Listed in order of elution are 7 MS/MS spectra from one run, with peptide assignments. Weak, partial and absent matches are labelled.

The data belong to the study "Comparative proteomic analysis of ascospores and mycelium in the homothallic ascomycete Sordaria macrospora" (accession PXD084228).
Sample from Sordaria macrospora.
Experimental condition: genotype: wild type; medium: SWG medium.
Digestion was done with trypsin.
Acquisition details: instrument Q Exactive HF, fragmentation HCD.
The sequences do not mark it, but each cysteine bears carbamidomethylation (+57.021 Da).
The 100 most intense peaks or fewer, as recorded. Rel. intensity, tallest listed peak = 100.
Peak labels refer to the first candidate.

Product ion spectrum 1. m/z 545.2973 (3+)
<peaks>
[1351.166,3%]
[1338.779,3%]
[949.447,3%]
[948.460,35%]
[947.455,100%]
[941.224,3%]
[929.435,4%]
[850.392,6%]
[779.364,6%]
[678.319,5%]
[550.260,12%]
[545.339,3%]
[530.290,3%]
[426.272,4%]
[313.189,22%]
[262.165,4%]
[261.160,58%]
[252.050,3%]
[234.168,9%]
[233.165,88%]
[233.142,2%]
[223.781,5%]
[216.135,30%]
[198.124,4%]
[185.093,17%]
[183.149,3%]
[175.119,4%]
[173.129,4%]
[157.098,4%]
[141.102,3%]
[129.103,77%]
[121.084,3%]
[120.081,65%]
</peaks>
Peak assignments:
| m/z | ion |
|---|---|
| 175.119 | y1 |
| 550.260 | y5 |
| 678.319 | y6 |
| 779.364 | y7 |
| 850.392 | y8 |
| 947.455 | y9 |
| 261.160 | b2 |
| 929.435 | y9-H2O |
| 233.165 | a2 |
| 157.098 | internal PS-CO |
| 185.093 | internal PS |
| 198.124 | internal SK-H2O |
| 216.135 | internal SK |
| 313.189 | internal PSK |
| 426.272 | internal LPSK |
| 120.081 | F immonium |
| 121.084 | F immonium isotope |
| 234.168 | a2 isotope |
| 262.165 | b2 isotope |
| 948.460 | y9 isotope |
First choice: IFLPSKPATQSSNSR picked at isotope +1, very strong, 99%

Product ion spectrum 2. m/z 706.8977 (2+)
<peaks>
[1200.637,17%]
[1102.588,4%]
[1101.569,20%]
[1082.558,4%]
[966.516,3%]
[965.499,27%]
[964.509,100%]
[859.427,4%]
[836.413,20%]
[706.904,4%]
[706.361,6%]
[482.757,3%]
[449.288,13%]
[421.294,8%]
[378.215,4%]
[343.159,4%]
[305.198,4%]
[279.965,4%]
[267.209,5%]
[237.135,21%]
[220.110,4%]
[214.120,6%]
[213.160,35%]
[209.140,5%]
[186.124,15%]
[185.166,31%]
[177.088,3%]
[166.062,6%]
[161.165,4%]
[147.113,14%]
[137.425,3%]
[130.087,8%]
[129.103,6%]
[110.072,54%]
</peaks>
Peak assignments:
| m/z | ion |
|---|---|
| 147.113 | y1 |
| 964.509 | y9 |
| 482.757 | y9^2 |
| 1101.569 | y10 |
| 1200.637 | y11 |
| 213.160 | b2 |
| 449.288 | b4 |
| 1082.558 | b10 |
| 129.103 | y1-H2O |
| 130.087 | y1-NH3 |
| 185.166 | a2 |
| 421.294 | a4 |
| 209.140 | internal VH-CO |
| 237.135 | internal VH |
| 110.072 | H immonium |
First choice: VIVHPLNTEGALK and a sodium ion in place of a proton (+21.982 Da), position not fixed by the fragments, weak, 40%

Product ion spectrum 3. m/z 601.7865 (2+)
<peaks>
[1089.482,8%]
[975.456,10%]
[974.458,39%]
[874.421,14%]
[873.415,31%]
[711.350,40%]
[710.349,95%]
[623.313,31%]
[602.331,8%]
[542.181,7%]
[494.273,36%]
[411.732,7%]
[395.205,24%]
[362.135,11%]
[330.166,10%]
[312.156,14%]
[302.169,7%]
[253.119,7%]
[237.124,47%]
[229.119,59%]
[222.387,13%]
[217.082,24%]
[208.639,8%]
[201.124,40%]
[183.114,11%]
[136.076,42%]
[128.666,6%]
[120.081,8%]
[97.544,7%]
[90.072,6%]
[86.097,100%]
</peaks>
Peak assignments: -
First choice: no peptide assigned

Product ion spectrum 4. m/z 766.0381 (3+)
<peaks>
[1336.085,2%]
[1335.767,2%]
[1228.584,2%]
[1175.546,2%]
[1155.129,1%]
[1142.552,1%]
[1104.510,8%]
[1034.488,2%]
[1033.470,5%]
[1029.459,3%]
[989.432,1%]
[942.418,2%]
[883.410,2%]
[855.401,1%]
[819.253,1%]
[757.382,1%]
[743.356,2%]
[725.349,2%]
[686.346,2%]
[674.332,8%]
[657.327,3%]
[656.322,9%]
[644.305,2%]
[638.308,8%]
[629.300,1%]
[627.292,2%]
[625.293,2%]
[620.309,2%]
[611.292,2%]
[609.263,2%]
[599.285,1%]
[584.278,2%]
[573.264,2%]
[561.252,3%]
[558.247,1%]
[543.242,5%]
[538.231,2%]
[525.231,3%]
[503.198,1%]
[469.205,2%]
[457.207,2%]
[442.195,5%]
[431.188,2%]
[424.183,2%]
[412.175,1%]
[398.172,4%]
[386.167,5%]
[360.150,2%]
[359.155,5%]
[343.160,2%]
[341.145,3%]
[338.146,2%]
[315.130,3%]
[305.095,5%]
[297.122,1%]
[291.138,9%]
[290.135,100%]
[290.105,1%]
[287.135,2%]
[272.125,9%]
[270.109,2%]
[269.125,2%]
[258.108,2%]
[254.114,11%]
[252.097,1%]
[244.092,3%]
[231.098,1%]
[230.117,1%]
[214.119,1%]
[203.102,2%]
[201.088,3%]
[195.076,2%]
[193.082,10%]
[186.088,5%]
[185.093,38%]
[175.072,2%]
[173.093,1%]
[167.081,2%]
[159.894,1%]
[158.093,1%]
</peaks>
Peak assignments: -
First choice: no peptide assigned

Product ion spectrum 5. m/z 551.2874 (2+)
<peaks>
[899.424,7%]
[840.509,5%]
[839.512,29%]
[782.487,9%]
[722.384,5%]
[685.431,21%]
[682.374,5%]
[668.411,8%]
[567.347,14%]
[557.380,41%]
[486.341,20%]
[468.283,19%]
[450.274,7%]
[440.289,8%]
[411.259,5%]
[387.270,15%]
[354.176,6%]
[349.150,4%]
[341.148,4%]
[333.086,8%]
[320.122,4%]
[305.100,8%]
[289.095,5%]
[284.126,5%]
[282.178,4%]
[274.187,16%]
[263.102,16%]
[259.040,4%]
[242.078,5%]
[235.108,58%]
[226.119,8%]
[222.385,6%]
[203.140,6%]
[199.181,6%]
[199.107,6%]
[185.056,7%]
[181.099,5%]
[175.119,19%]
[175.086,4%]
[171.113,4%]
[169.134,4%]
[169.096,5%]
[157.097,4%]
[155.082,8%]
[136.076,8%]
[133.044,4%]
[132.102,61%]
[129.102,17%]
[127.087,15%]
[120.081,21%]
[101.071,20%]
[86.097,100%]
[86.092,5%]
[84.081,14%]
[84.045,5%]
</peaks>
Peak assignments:
| m/z | ion |
|---|---|
| 132.102 | y1 |
| 203.140 | y2 |
| 157.097 | b1 |
| 468.283 | b4 |
| 567.347 | b5 |
| 682.374 | b6 |
| 899.424 | b8 |
| 450.274 | b4-H2O |
| 129.102 | a1 |
| 440.289 | a4 |
| 289.095 | internal CGA |
| 333.086 | internal DCG |
| 411.259 | internal PTIV |
| 84.081 | K-NH3 immonium |
| 86.097 | L/I immonium |
| 133.044 | C(cam) immonium |
First choice: [Formyl]-KPTIVDCGAL, weak, 45%; alternatively KPT[Formyl]IVDCGAL, very weak, 25%

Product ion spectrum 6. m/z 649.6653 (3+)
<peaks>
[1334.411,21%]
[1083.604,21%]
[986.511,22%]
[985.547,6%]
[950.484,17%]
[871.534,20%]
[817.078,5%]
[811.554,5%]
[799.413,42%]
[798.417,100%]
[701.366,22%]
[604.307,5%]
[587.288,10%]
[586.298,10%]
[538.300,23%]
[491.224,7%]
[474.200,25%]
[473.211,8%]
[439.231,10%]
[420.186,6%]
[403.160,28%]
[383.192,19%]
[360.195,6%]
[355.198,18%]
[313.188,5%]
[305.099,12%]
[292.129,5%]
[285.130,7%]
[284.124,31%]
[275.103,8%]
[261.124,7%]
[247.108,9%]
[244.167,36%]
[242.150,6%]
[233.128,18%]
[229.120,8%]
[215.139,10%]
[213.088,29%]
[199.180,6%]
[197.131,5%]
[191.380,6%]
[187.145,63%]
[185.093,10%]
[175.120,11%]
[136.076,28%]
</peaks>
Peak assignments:
| m/z | ion |
|---|---|
| 175.120 | y1 |
| 439.231 | y3 |
| 538.300 | y4 |
| 701.366 | y5 |
| 798.417 | y6 |
| 986.511 | y8 |
| 292.129 | b2 |
| 420.186 | b3 |
| 491.224 | b4 |
| 604.307 | b5 |
| 275.103 | b2-NH3 |
| 403.160 | b3-NH3 |
| 473.211 | b4-H2O |
| 474.200 | b4-NH3 |
| 586.298 | b5-H2O |
| 587.288 | b5-NH3 |
| 229.120 | internal LD |
| 233.128 | internal PY-CO |
| 261.124 | internal PY |
| 313.188 | internal QAL |
| 360.195 | internal PYV |
| 136.076 | Y immonium |
| 799.413 | y6 isotope |
First choice: QYQALLDQSTPYVTYR picked at isotope +1, very strong, 99%

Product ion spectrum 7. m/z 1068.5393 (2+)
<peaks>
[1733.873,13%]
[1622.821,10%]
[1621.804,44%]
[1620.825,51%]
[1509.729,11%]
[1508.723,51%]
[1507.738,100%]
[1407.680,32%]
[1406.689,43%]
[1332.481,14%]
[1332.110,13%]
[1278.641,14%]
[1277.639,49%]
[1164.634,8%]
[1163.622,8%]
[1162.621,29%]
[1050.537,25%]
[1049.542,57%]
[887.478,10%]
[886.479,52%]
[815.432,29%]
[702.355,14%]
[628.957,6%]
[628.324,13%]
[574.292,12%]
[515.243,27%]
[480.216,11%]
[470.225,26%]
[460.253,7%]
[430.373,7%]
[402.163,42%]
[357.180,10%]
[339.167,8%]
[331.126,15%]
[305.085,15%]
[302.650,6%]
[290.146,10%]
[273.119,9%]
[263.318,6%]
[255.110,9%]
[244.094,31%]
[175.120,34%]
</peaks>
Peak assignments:
| m/z | ion |
|---|---|
| 175.120 | y1 |
| 290.146 | y2 |
| 460.253 | y4 |
| 574.292 | y5 |
| 702.355 | y6 |
| 815.432 | y7 |
| 886.479 | y8 |
| 1049.542 | y9 |
| 1162.621 | y10 |
| 1277.639 | y11 |
| 1406.689 | y12 |
| 1507.738 | y13 |
| 1620.825 | y14 |
| 1733.873 | y15 |
| 273.119 | b3 |
| 402.163 | b4 |
| 515.243 | b5 |
| 628.324 | b6 |
| 255.110 | b3-H2O |
| 244.094 | internal NE |
| 331.126 | internal SNE |
| 887.478 | y8 isotope |
| 1050.537 | y9 isotope |
| 1163.622 | y10 isotope |
| 1164.634 | y10 2nd isotope |
| 1278.641 | y11 isotope |
| 1407.680 | y12 isotope |
First choice: ASNELLTEDIYALQNAVDR picked at isotope +1, very strong, 99%